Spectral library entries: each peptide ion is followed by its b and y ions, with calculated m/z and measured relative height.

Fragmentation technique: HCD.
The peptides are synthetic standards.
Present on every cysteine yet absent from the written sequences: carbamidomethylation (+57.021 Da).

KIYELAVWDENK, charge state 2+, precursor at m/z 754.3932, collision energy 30
{1266.6001, 100} = y10
{691.3046, 54} = y5
{861.4101, 50} = y7
{974.4942, 36} = y8
{790.3730, 31} = y6
{817.4818, 28} = b7
{1103.5367, 28} = y9
{505.2253, 28} = y4
{1379.6842, 26} = y11
{261.1557, 26} = y2
{242.1863, 21} = b2
{718.4134, 16} = b6
{390.1983, 16} = y3
{647.3763, 16} = b5
{1118.5880, 12} = b9
{147.1128, 10} = y1
{405.2496, 9} = b3
{534.2922, 9} = b4
{1003.5612, 8} = b8
{1247.6306, 7} = b10
{1361.6736, 4} = b11
{633.8037, 1} = y10²⁺

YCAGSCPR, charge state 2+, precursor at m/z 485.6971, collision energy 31
{647.2930, 100} = y6
{576.2559, 41} = y5
{807.3236, 23} = y7
{324.1013, 15} = b2
{404.1654, 10} = y7²⁺
{272.1717, 8} = y2
{519.2344, 6} = y4

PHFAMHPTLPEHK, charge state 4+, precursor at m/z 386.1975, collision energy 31
{235.1190, 100} = b2
{510.2671, 91} = y4
{284.1717, 64} = y2
{147.1128, 46} = y1
{460.2158, 42} = b8²⁺
{453.2245, 30} = b4
{584.2650, 30} = b5
{361.1656, 27} = b6²⁺
{721.3239, 27} = b6
{274.4887, 20} = y7³⁺
{411.2294, 19} = y7²⁺
{255.6372, 18} = y4²⁺
{821.4516, 17} = y7
{724.3988, 17} = y6
{413.2143, 16} = y3
{479.7589, 9} = y8²⁺
{142.5895, 8} = y2²⁺
{516.7578, 6} = b9²⁺
{545.2791, 6} = y9²⁺
{241.1128, 6} = b6³⁺
{409.6920, 4} = b7²⁺

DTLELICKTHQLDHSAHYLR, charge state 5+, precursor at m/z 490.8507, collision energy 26
{664.6793, 100} = y16³⁺
{589.2899, 87} = y14³⁺
{626.9846, 71} = y15³⁺
{707.6935, 41} = y17³⁺
{217.0819, 38} = b2
{442.2303, 34} = y7²⁺
{487.2548, 32} = b8²⁺
{556.2858, 17} = y9²⁺
{883.4312, 17} = y14²⁺
{451.2664, 16} = y3
{588.3253, 16} = y4
{535.9464, 14} = y13³⁺
{294.6663, 14} = y4²⁺
{659.3624, 14} = y5
{620.3151, 14} = y10²⁺
{739.3684, 12} = y12²⁺
{499.7438, 10} = y8²⁺
{746.3944, 9} = y6
{373.7008, 9} = y6²⁺
{688.8445, 7} = y11²⁺
{493.2480, 7} = y12³⁺
{803.4158, 6} = y13²⁺
{175.1190, 5} = y1
{413.8792, 5} = y10³⁺
{621.6404, 4} = b16³⁺
{288.2030, 4} = y2
{459.2086, 3} = b4
{459.5655, 3} = y11³⁺
{745.3881, 3} = y18³⁺
{998.4802, 2} = y8
{939.9732, 2} = y15²⁺
{484.9220, 2} = b12³⁺
{330.1848, 1} = y5²⁺
{572.2926, 1} = b5
{1239.6229, 1} = y10
{226.1368, 1} = y3²⁺

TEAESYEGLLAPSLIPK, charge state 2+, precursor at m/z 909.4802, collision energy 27
{244.1656, 100} = y2
{654.4185, 97} = y6
{1008.6452, 79} = y10
{725.4556, 76} = y7
{1137.6877, 59} = y11
{838.5397, 58} = y8
{231.0975, 40} = b2
{1387.7832, 35} = y13
{302.1347, 31} = b3
{1300.7511, 31} = y12
{431.1772, 19} = b4
{357.2496, 16} = y3
{951.6237, 16} = y9
{980.4207, 15} = b9
{1164.5419, 13} = b11
{1093.5048, 11} = b10
{810.3152, 10} = b7
{1516.8257, 10} = y14
{681.2726, 9} = b6
{1587.8628, 8} = y15
{518.2093, 8} = b5
{867.3367, 7} = b8
{147.1128, 6} = y1
{470.3337, 3} = y4
{557.3657, 3} = y5
{1574.7948, 3} = b15
{1461.7108, 1} = b14

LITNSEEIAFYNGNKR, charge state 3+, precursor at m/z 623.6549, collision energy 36
{969.4901, 100} = y8
{898.4530, 63} = y7
{751.3846, 45} = y6
{175.1190, 40} = y1
{1082.5741, 35} = y9
{227.1754, 25} = b2
{588.3212, 25} = y5
{1211.6167, 25} = y10
{474.2783, 7} = y4
{449.7301, 7} = y7²⁺
{821.8947, 7} = y14²⁺

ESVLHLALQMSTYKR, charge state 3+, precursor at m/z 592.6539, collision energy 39
{175.1190, 100} = y1
{654.3569, 55} = y5
{785.3975, 45} = y6
{567.3250, 22} = y4
{750.4145, 18} = b7
{913.4560, 17} = y7
{1097.5771, 16} = y9
{466.2773, 12} = y3
{566.2933, 12} = b5
{1210.6613, 11} = y10
{679.3774, 10} = b6
{549.2922, 10} = y9²⁺
{303.2139, 10} = y2
{863.4985, 9} = b8
{1026.5400, 8} = y8
{217.0819, 7} = b2
{327.6821, 4} = y5²⁺
{991.5571, 4} = b9
{284.1661, 3} = y4²⁺

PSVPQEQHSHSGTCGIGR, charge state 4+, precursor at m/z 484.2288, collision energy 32
{550.9182, 100} = y15³⁺
{402.2459, 59} = y4
{562.2766, 46} = y5
{825.8737, 43} = y15²⁺
{185.0921, 39} = b2
{807.3777, 29} = y8
{232.1404, 28} = y2
{713.3181, 22} = y13²⁺
{284.1605, 22} = b3
{720.3458, 19} = y7
{584.7675, 16} = y11²⁺
{663.3243, 14} = y6
{175.1190, 12} = y1
{777.3473, 11} = y14²⁺
{516.2380, 11} = y10²⁺
{564.2651, 10} = b10²⁺
{281.6419, 10} = y5²⁺
{424.5303, 10} = b12³⁺
{509.2718, 9} = b5
{458.2129, 9} = b13³⁺
{472.7220, 8} = y9²⁺
{345.2245, 8} = y3
{636.2918, 8} = b12²⁺
{638.3144, 8} = b6
{405.5231, 7} = b11³⁺
{376.5125, 6} = b10³⁺

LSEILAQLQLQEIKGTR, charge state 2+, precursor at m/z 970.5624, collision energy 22
{333.1881, 100} = y3
{1384.7906, 76} = y12
{443.2500, 74} = b4
{1313.7535, 70} = y11
{1185.6949, 69} = y10
{1072.6110, 65} = y9
{944.5524, 58} = y8
{461.2831, 48} = y4
{749.4410, 46} = y13²⁺
{755.4298, 43} = b7
{868.5139, 39} = b8
{692.8990, 37} = y12²⁺
{175.1190, 36} = y1
{831.4683, 36} = y7
{627.3712, 32} = b6
{556.3341, 32} = b5
{330.1660, 29} = b3
{1479.8417, 29} = b13
{703.4097, 28} = y6
{574.3671, 27} = y5
{996.5724, 25} = b9
{1109.6565, 25} = b10

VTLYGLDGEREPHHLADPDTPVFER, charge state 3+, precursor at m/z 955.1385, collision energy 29
{960.4785, 100} = y8
{952.4685, 50} = b17²⁺
{748.3988, 37} = y6
{802.8944, 35} = b14²⁺
{1146.5426, 26} = y10
{1109.0197, 25} = y19²⁺
{1109.0322, 25} = b20²⁺
{859.4365, 22} = b15²⁺
{1051.5061, 17} = y18²⁺
{1467.7227, 15} = b13
{815.9023, 15} = y14²⁺
{175.1190, 14} = y1
{1259.6266, 14} = y11
{698.8464, 12} = y12²⁺
{1233.6110, 11} = b11
{1075.5055, 11} = y9
{1194.0724, 10} = y21²⁺
{201.1234, 8} = b2
{894.9550, 8} = b16²⁺
{647.3511, 8} = y5
{734.3650, 8} = b13²⁺
{958.4741, 6} = y16²⁺

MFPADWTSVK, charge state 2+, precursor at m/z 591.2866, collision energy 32
{452.2322, 100} = y8²⁺
{903.4570, 82} = y8
{806.4043, 33} = y7
{735.3672, 30} = y6
{147.1128, 21} = y1
{279.1162, 14} = b2
{620.3402, 13} = y5
{434.2609, 8} = y4
{525.7664, 6} = y9²⁺
{333.2133, 4} = y3
{1050.5255, 4} = y9
{246.1812, 3} = y2